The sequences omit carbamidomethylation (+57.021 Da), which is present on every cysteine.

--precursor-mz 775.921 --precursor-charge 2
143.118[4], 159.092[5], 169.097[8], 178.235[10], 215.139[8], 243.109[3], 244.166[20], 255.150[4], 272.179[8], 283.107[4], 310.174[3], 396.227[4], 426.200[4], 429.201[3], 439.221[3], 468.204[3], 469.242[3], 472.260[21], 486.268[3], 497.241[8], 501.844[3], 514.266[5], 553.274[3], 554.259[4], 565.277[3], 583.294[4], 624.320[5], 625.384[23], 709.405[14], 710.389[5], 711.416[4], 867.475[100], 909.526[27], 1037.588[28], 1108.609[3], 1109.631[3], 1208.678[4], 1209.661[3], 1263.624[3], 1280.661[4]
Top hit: GITGNAGIPAVQPMPK - 90%
Explained intensity: 63%
Protein match: Collagen alpha-1(IV) chain (LOC113501211, A0A7E5WD26)
Species: Trichoplusia ni
Peak labels: y8 867.475, y10 1037.588, y4 472.260, y2 244.166, b6-NH3 497.241, internal-PA 169.097, internal-IT 215.139, internal-PAVQPM 624.320, b6 514.266, y5-NH3 583.294, a2 143.118, b5-NH3 426.200, b7-NH3 554.259, internal-PAVQ 396.227, internal-GNA 243.109, y11 1108.609, b7-H2O 553.274, a6 486.268

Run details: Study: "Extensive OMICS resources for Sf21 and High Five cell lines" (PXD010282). The study covers Spodoptera frugiperda and Trichoplusia ni. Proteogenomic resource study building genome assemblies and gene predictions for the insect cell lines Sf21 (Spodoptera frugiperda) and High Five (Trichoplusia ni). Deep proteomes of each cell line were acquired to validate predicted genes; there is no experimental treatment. The sample: strain: High Five; material: cells; extract: tryptic peptides, high pH reversed-phase prefractionated; method: MaxQuant Andromeda peak list, HCD FTMS. Proteins were subjected to digestion with trypsin. Fragment m/z values are singly charged equivalents where a charge could be assigned, and as recorded otherwise.